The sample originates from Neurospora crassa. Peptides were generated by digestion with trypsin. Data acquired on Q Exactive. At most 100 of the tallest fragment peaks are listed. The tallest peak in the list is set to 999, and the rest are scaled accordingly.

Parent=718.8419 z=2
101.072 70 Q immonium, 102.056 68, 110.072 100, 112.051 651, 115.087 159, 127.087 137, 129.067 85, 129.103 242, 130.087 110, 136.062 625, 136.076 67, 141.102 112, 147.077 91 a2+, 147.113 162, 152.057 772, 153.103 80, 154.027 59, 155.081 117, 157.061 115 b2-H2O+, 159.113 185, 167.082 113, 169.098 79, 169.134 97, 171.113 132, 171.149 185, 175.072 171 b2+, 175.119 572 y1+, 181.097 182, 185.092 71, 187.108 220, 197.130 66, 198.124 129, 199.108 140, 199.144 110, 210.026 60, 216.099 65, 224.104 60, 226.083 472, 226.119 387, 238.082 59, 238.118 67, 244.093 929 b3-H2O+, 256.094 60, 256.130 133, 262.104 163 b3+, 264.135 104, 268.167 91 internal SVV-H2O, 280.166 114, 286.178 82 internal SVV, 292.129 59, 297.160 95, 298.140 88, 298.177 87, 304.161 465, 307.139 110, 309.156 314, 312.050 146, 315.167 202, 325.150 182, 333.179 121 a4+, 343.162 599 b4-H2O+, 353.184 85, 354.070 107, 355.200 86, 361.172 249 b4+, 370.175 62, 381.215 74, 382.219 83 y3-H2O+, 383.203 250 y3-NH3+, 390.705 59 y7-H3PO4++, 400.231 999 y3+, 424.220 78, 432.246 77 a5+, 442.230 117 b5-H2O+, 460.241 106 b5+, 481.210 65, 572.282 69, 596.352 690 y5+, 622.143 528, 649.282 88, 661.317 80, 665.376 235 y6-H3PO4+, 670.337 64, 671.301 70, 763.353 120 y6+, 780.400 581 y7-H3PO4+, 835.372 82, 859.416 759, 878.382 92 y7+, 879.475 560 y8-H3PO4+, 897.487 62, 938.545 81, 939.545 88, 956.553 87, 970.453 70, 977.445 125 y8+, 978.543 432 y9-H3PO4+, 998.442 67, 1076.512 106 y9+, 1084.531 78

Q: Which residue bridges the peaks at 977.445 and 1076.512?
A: Measured gap 99.067 versus residue mass 99.068: a match to valine (V).

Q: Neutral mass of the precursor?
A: 1435.669 Da; that is (m/z − 1.00728) times 2.

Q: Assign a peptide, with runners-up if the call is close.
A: SSSVVVDS[Phospho]PVPQR (confidence 99%)

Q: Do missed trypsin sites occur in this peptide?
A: No site was missed.